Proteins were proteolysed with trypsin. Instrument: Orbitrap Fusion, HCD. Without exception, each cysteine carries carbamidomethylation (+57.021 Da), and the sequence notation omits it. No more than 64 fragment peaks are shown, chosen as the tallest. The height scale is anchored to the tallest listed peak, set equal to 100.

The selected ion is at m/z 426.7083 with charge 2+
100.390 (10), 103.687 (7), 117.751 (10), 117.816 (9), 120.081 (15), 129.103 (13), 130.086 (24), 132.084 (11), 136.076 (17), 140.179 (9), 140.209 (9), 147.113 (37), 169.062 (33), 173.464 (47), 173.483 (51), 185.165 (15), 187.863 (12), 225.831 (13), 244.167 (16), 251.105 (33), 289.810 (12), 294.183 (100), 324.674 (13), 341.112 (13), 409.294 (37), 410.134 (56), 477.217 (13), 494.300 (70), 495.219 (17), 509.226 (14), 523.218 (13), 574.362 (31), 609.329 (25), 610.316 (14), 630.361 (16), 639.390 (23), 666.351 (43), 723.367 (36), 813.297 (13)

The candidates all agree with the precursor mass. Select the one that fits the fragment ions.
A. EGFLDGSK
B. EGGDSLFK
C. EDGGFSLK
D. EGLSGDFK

(B)

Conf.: firm, 99%
Peak annotations: immonium F (120.081) | y1-H2O (129.103) | y1-NH3 (130.086) | y1 (147.113) | b2-H2O (169.062) | y2 (294.183) | y6-H2O 2+ (324.674) | b4-H2O (341.112) | y4 (494.300) | y5 (609.329) | y6 (666.351) | y7 (723.367)